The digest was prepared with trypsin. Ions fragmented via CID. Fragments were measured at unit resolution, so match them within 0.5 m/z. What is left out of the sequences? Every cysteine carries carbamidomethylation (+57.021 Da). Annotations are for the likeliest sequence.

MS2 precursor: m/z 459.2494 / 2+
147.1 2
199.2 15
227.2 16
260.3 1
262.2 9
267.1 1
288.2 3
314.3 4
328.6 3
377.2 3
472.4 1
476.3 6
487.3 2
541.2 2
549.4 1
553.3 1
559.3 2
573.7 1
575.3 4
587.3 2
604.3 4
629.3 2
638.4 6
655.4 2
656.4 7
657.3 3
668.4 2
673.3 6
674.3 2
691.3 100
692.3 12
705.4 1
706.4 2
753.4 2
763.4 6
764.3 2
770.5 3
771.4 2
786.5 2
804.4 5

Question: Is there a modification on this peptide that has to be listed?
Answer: The answer is no.

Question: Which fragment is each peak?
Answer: 147.1 is y1 | 262.2 is y2 | 377.2 is y3 | 476.3 is y4 | 604.3 is y5 | 691.3 is y6 | 804.4 is y7 | 227.2 is b2 | 314.3 is b3 | 541.2 is b5 | 656.4 is b6 | 771.4 is b7 | 587.3 is y5-NH3 | 673.3 is y6-H2O | 638.4 is b6-H2O | 199.2 is a2 | 657.3 is b6 M+1 | 692.3 is y6 M+1

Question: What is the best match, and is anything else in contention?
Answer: {"LLSQVDDK": "99%"}

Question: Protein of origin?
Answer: Adenylate cyclase (B9G79_17840, A0A1Z3NCW3, Bdellovibrio bacteriovorus), residues 378 to 385.

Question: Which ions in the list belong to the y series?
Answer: y1, y2, y3, y4, y5, y6 and y7.

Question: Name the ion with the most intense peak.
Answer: That's y6 at m/z 691.3, in other words the last 6 residues (SQVDDK), charge 1+.

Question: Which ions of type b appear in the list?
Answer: b2, b3, b5, b6 and b7.